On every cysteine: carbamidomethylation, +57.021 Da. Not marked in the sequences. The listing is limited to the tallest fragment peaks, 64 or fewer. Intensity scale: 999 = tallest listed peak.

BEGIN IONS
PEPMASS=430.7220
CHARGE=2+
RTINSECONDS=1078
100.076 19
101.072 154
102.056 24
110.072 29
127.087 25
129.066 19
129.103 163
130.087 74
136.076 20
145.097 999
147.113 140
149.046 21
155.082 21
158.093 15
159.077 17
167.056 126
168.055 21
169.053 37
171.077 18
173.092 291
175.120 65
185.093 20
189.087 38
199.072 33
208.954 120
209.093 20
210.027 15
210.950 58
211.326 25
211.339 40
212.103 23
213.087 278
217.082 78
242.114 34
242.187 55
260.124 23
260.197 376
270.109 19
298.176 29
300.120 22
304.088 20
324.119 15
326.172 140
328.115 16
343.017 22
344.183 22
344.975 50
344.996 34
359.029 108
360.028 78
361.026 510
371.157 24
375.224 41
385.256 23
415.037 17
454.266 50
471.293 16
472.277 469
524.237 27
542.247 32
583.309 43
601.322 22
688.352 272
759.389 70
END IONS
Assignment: TASEPN(deam)LK - near certain
Calculated mass: 859.4287 Da
Mass error: +0.9 ppm
Matched intensity: 66%
Observed mass: 859.429 Da
Fragment annotation: 147.113: y1 | 260.197: y2 | 375.224: y3 | 472.277: y4 | 601.322: y5 | 688.352: y6 | 759.389: y7 | 173.092: b2 | 260.124: b3 | 129.103: y1-H2O | 130.087: y1-NH3 | 242.187: y2-H2O | 454.266: y4-H2O | 583.309: y5-H2O | 155.082: b2-H2O | 242.114: b3-H2O | 371.157: b4-H2O | 145.097: a2 | 159.077: int AS | 185.093: int PN(deam)-CO | 189.087: int SE-CO | 199.072: int SE-H2O | 213.087: int PN(deam) | 217.082: int SE | 326.172: int PN(deam)L | 102.056: imm. E

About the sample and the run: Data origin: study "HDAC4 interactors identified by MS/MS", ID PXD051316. Sample source (organism): Homo sapiens. The peptides come from proteins digested with trypsin. Fragmentation mode: HCD.